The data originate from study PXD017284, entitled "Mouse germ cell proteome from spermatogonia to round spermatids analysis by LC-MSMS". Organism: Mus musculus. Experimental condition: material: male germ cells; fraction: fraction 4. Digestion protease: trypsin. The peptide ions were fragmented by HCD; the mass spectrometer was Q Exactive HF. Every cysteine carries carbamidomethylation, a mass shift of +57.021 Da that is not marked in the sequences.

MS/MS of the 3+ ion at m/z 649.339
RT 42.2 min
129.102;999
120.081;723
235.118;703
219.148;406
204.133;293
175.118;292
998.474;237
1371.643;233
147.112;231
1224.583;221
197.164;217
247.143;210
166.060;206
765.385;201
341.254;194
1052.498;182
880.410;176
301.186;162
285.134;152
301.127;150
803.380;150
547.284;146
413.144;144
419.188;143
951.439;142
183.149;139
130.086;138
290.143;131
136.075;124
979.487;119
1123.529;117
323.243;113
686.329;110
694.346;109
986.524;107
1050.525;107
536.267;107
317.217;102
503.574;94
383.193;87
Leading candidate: KVIPHFTATADAFKEDR, probability 99%
Calculated mass: 1945.0058 Da
Bond coverage: 13 of 16
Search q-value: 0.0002
Source protein: Protein disulfide-isomerase A5 (Pdia5, Q921X9)
Protein positions: 429-445
Organism: Mus musculus
Neutral mass: 1944.995 Da
Interpreted peaks: 175.12 y(1), 290.14 y(2), 419.19 y(3), 547.28 y(4), 694.35 y(5), 765.39 y(6), 383.19 y(6)++, 880.41 y(7), 951.44 y(8), 1052.50 y(9), 1123.53 y(10), 1224.58 y(11), 1371.64 y(12), 686.33 y(12)++, 803.38 y(14)++, 341.25 b(3), 323.24 b(3)-H2O, 235.12 internal PH, 285.13 internal HF, 120.08 immonium F